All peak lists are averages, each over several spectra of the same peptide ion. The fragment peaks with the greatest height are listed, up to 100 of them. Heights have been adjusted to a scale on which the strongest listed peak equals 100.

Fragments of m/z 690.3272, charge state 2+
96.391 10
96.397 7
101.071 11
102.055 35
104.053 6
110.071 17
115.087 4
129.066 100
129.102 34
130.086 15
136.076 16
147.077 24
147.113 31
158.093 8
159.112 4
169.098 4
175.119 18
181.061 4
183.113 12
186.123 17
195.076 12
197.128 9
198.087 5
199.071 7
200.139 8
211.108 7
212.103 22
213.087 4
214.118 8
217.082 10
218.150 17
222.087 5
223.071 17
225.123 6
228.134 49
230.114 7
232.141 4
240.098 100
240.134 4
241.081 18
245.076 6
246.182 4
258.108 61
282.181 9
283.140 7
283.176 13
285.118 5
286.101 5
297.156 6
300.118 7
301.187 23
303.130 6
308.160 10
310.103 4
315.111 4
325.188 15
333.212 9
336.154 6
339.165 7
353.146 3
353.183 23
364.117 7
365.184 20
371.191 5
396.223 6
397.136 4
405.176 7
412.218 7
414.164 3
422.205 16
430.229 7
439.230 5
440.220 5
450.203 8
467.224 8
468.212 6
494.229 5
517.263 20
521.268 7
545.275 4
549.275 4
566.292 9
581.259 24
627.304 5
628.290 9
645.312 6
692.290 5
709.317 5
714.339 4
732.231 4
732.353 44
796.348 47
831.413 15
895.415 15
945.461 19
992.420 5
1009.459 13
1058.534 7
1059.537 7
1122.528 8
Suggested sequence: EQLNVSQSEM[Oxidation]AK, confident
PTMs: oxidation on M10
Molecular formula: C55H94N16O23S
Monoisotopic mass: 1378.6398 Da
Explained intensity: 52%
What each peak is: imm. Q (101.071) | a1 (102.055) | imm. M (104.053) | y1-18 (129.102) | y1-17 (130.086) | y1 (147.113) | y2-18 (200.139) | y2 (218.150) | a2 (230.114) | b2-18 (240.098) | b2-17 (241.081) | b2 (258.108) | SQS-18 internal (285.118) | y3-64 (301.187) | SQS internal (303.130) | b3-18 (353.183) | SEM[Oxidation] internal (364.117) | y3 (365.184) | b3 (371.191) | y4-64 (430.229) | b4-18 (467.224) | b4-17 (468.212) | y4 (494.229) | y5-64 (517.263) | b5-18 (566.292) | y5 (581.259) | y6-64 (645.312) | y6-17 (692.290) | y6 (709.317) | y7-64 (732.353) | y7 (796.348) | y8-64 (831.413) | y8 (895.415) | y9-64 (945.461) | y9 (1009.459) | y10-64 (1058.534) | y10-64 isotope (1059.537)

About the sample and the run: Source organism: Escherichia coli. The fragmentation method was HCD.